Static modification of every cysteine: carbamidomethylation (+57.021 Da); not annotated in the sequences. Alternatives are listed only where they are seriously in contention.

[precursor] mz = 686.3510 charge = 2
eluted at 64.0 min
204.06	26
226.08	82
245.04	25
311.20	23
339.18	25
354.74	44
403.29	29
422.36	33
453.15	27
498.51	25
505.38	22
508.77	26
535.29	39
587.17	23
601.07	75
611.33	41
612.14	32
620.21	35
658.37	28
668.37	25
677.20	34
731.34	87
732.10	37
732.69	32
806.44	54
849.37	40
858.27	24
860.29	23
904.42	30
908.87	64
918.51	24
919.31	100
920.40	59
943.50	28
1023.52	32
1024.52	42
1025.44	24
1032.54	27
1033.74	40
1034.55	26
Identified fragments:
m/z 919.31: y9
m/z 226.08: b2
m/z 920.40: y9 iso1
m/z 806.44: y8
m/z 849.37: b9-H2O
m/z 620.21: y6
m/z 677.20: precursor-H2O++
m/z 1032.54: y10
m/z 453.15: b5
m/z 204.06: y2
m/z 505.38: y5
Call: PQGGILADDMGLGK, probability 0.99
Precursor mass error: +0.8 ppm
Bond coverage: 7 of 13
From protein: Transcription termination factor 2 (Ttf2, Q5NC05)
Protein's organism: Mus musculus
Precursor neutral mass: 1370.687 Da
Residues the ladder does not order: P1-Q2, A7-D8, M10-L12, G13-K14

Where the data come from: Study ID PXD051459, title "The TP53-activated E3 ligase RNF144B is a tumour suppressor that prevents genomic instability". Sample from Mus musculus. Experimental condition: material: oncogene-expressing (E1A, HRas G12V) mouse embryonic fibroblasts; genotype: Rnf144b knockdown (shRNA); medium: DMEM with 10% FBS. Protein cleavage by trypsin. Acquired on Orbitrap Eclipse with HCD. Expect fragment mass errors of up to 0.5 m/z.